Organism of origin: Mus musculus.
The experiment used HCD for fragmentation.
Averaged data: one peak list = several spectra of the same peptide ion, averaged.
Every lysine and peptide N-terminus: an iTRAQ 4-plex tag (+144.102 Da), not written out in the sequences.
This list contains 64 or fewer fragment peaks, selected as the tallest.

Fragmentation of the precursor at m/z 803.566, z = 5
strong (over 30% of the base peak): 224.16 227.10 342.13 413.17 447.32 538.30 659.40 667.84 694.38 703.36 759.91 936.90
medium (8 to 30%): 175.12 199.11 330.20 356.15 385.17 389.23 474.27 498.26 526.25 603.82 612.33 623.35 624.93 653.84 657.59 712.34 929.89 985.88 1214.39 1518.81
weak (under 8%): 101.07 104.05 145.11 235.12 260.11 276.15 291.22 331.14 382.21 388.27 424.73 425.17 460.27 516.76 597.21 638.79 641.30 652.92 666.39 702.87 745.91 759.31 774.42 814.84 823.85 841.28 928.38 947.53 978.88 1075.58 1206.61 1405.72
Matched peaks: 175.12 y1, 447.32 y2, 224.16 y2(2+), 659.40 y4, 330.20 y4(2+), 774.42 y5, 516.76 y7(2+), 638.79 y9(2+), 985.88 y15(2+), 657.59 y15(3+), 276.15 b1, 389.23 b2, 623.35 b4, 694.38 b5, 424.73 b7(2+), 947.53 b8, 474.27 b8(2+), 1075.58 b9, 538.30 b9(2+), 1206.61 b10, 603.82 b10(2+), 667.84 b11(2+), 1405.72 b12, 703.36 b12(2+), 1518.81 b13, 759.91 b13(2+), 823.85 y13-H3PO4(2+), 936.90 y15-H3PO4(2+), 666.39 a5, 199.11 int. PE-CO, 227.10 int. PE, 235.12 int. PH, 260.11 int. QM, 331.14 int. MQA, 342.13 int. PED, 356.15 int. PEE, 382.21 int. PGVQ, 413.17 int. PEDA, 526.25 int. PEDAI, 641.30 int. PGVQMQ, 101.07 immonium Q, 104.05 immonium M, 145.11 tag ion
Likeliest peptide: MLPHAPGVQMQAIPEDAIPEES(ph)GDEDEEDPDKR, 0.99
Elemental formula: C160[13C]6H262N43[15N]2O64PS2
Monoisotopic mass: 4012.7951 Da
Share of listed intensity explained: 84%
Bond coverage: 18 of 32
Source protein: Histone deacetylase 1 (Hdac1, O09106)
Position in protein: 372-404